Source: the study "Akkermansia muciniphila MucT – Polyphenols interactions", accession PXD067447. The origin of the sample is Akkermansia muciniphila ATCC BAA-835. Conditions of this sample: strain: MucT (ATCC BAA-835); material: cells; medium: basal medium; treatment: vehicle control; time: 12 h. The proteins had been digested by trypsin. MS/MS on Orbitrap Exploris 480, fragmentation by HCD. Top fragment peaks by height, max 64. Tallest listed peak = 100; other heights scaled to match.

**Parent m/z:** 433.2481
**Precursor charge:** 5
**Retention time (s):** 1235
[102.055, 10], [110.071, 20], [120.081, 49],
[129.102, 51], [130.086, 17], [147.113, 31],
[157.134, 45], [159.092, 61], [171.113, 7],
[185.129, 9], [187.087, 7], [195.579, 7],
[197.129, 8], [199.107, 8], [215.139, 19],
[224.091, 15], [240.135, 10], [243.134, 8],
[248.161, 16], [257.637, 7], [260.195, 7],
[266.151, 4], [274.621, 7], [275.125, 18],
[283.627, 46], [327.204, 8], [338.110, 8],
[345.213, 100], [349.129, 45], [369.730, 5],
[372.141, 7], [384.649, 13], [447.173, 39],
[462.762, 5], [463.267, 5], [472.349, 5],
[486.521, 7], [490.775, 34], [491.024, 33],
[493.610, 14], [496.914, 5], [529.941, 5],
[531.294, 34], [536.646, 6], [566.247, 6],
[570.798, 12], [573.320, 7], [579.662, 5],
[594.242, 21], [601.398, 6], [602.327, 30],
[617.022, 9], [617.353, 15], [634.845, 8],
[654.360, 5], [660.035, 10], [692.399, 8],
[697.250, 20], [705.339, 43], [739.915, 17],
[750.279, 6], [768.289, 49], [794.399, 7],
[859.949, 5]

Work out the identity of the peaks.
y1 147.113, y2 260.195, y4 472.349, y5 601.398, y6++ 369.730, y8++ 462.762, y10++ 570.798, y11++ 634.845, y13++ 739.915, y13+++ 493.610, y16+++ 617.022, y17+++ 660.035, b2 185.129, y1-H2O 129.102, y1-NH3 130.086, a2 157.134, E immonium 102.055, H immonium 110.071, y8++ 13C 463.267, y16+++ 13C 617.353

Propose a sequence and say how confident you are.
AIELEKPIKSEGEHEVIIK (very strong, 99%)
Probable co-eluting peptide: HHDGFCAWPTK (3+, m/z 433.53): y2 248.161, b2 275.125, y3 345.213, b4 447.173, y4 531.294, b5 594.242, y5 602.327, b6 697.250, y6 705.339, b7 768.289